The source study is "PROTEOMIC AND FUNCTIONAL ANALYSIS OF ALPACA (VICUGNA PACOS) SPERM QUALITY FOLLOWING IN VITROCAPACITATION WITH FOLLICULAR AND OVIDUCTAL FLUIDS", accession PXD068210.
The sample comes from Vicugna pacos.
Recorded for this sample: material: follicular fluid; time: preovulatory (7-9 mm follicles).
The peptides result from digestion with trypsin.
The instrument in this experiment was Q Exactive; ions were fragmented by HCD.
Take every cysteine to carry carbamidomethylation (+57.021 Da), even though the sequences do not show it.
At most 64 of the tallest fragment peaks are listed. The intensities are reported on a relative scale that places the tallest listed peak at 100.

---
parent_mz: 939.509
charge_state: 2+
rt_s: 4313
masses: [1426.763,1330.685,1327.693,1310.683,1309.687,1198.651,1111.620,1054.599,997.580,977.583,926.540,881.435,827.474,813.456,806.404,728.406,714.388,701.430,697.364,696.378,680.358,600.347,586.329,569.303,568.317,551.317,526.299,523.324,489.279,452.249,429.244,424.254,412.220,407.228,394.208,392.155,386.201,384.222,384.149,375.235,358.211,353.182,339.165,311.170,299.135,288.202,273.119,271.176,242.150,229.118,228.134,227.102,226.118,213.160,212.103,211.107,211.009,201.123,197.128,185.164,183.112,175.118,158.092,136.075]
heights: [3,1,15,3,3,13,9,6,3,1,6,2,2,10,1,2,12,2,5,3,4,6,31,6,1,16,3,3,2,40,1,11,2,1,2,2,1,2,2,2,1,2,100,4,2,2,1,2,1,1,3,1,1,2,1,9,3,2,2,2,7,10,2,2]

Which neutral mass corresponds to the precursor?
It is 1877.003 Da, since (m/z − 1.00728) × 2 gives that value.

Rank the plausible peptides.
1. [-17.0265]-QVQLVETGGGLVQPGGSLR	very strong

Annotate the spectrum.
175.118 [y1], 288.202 [y2], 375.235 [y3], 489.279 [y5], 586.329 [y6], 714.388 [y7], 813.456 [y8], 926.540 [y9], 1198.651 [y13], 1327.693 [y14], 1426.763 [y15], 211.107 [b2], 339.165 [b3], 452.249 [b4], 551.317 [b5], 680.358 [b6], 158.092 [y1-17], 271.176 [y2-17], 358.211 [y3-17], 568.317 [y6-18], 569.303 [y6-17], 696.378 [y7-18], 697.364 [y7-17], 1309.687 [y14-18], 183.112 [a2], 311.170 [a3], 424.254 [a4], 523.324 [a5], 185.164 [internal-LV-28], 201.123 [internal-SL], 212.103 [internal-PGG], 213.160 [internal-LV], 226.118 [internal-QP], 228.134 [internal-VQ], 229.118 [internal-VE], 242.150 [internal-QL], 273.119 [internal-TGGG], 299.135 [internal-PGGS], 412.220 [internal-PGGSL], 1310.683 [y14-18 isotope]

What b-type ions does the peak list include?
b2, b3, b4, b5 and b6.

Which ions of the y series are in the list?
y1, y2, y3, y5, y6, y7, y8, y9, y13, y14 and y15.

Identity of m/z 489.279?
At m/z 489.279 the ion is y5, which denotes the last 5 residues (GGSLR), charge 1+.

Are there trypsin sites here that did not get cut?
None were missed.